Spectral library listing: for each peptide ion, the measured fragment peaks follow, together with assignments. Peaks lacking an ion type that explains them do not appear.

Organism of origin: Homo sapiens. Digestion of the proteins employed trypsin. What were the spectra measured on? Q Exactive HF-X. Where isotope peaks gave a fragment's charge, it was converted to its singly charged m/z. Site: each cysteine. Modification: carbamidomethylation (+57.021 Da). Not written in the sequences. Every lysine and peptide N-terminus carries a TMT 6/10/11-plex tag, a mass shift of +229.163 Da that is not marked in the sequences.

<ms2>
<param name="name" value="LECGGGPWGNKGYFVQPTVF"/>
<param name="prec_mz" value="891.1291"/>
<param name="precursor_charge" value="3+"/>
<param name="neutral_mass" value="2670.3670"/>
<mz>101.071 102.055 120.081 136.076 155.081 159.092 166.086 171.113 173.128 181.097 183.113 199.108 201.123 226.119 228.134 230.170 265.155 280.166 298.176 315.259 343.254 463.255 472.295 573.303 689.349 746.370 803.391 1058.528 1086.522 1143.544 1257.586 1586.849 1614.844 1671.867 1806.934 1834.930 1954.001 1981.998 2053.070 2081.066 2181.131 2209.124</mz>
<intensity>9 4 32 13 5 4 7 13 11 47 5 21 9 5 5 64 14 23 11 8 12 22 13 6 7 13 55 8 12 7 5 10 30 41 51 82 57 100 24 52 13 44</intensity>
<annotation>"Q immonium" "E immonium" "F immonium" "Y immonium" "GP internal" "W immonium" "y1" "PT-CO internal" "TV-CO internal" "PT-H2O internal" "TV-H2O internal" "PT internal" "TV internal" "QP internal" "VQ internal" "cleaved tag" "y2" "PTV-H2O internal" "PTV internal" "a1" "b1" "y4" "b2" "y5-H2O" "b4" "b5" "b6" "a8" "b8" "b9" "b10" "a11" "b11" "b12" "a13" "b13" "a14" "b14" "a15" "b15" "a16" "b16"</annotation>
</ms2>
Posterior probability: 99%

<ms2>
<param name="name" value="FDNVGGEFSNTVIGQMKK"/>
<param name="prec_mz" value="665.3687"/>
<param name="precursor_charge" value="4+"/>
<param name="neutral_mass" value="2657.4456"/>
<mz>101.071 102.055 115.050 120.081 187.071 198.087 201.123 202.082 216.098 230.170 235.108 244.093 285.119 303.130 376.276 377.239 492.265 578.314 606.309 677.381 705.377 762.397 819.417 864.573 920.467 948.462 992.631 1049.654 1145.719 1162.737 1261.807 1362.855</mz>
<intensity>7 19 7 95 10 11 6 6 11 100 6 7 10 7 36 11 35 8 53 15 23 19 29 9 15 39 8 66 15 66 17 7</intensity>
<annotation>"Q immonium" "E immonium" "GG internal" "F immonium" "GE internal" "NT-H2O internal" "TV internal" "SN internal" "NT internal" "cleaved tag" "FS internal" "GGE internal" "SNT-H2O internal" "SNT internal" "y1" "b1" "b2" "a3" "b3" "a4" "b4" "b5" "b6" "y3" "a7" "b7" "y4" "y5" "y6-NH3" "y6" "y7" "y8"</annotation>
</ms2>
Posterior probability: 99%